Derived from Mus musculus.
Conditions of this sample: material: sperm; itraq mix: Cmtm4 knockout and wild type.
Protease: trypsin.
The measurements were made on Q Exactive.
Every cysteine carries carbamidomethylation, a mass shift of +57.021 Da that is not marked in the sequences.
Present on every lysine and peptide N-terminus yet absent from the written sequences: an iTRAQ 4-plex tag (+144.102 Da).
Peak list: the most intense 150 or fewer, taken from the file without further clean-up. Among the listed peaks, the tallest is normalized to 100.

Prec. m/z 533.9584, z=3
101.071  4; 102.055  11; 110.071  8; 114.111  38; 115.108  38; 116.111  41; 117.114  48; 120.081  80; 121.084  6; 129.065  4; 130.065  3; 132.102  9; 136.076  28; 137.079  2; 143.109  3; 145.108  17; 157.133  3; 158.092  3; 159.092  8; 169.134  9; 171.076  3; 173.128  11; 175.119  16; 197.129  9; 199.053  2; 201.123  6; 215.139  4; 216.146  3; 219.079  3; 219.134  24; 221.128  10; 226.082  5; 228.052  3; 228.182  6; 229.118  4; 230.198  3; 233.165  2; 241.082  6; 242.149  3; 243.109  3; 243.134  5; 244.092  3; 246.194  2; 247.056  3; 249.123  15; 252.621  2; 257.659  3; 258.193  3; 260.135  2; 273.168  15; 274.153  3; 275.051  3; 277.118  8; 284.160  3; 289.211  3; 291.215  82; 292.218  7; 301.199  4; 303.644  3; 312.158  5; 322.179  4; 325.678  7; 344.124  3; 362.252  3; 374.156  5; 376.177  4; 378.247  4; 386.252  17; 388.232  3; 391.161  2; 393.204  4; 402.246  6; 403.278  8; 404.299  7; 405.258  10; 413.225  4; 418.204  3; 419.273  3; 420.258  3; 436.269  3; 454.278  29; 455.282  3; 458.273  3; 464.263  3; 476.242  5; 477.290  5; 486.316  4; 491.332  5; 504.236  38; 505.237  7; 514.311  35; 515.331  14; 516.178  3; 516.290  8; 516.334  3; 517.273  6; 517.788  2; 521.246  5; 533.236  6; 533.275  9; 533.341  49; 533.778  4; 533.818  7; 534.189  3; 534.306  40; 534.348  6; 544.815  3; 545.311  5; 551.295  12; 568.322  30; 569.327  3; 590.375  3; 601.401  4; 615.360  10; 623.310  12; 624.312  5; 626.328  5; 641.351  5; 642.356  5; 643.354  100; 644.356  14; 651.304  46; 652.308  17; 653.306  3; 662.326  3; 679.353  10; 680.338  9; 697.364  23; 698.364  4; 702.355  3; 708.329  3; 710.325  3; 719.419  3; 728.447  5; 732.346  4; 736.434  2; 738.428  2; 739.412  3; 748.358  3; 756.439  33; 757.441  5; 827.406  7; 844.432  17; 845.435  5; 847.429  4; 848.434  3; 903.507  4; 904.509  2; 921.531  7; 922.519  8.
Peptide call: QLQEIFENYK
Confidence: confident
Error: -0.9 ppm
Intensity explained: 56%
Bond coverage: 9 of 9
Protein's organism: Mus musculus
Measured neutral mass: 1598.853 Da
Order taken from the database: none
Assigned peaks:
y1 291.22
y2 454.28
y3 568.32
y4 697.36
y5 844.43
b1 273.17
b2 386.25
b3 514.31
b4 643.35
b5 756.44
b6 903.51
y2-H2O 436.27
y3-NH3 551.30
y4-H2O 679.35
y4-NH3 680.34
y5-NH3 827.41
b4-NH3 626.33
b5-H2O 738.43
b5-NH3 739.41
a3 486.32
a4 615.36
a5 728.45
int. EI-CO 215.14
int. EN-H2O 226.08
int. LQ 242.15
int. EI 243.13
int. EN 244.09
int. FE-CO 249.12
int. FE 277.12
int. FEN 391.16
Q immonium 101.07
E immonium 102.06
F immonium 120.08
Y immonium 136.08
cleaved tag 145.11
tag reporter 114.11
tag reporter 115.11
tag reporter 116.11
tag reporter 117.11
F immonium iso1 121.08
Y immonium iso1 137.08
y1 iso1 292.22
y2 iso1 455.28
y3 iso1 569.33
b4 iso1 644.36
y4 iso1 698.36
b5 iso1 757.44
y5 iso1 845.44
b6 iso1 904.51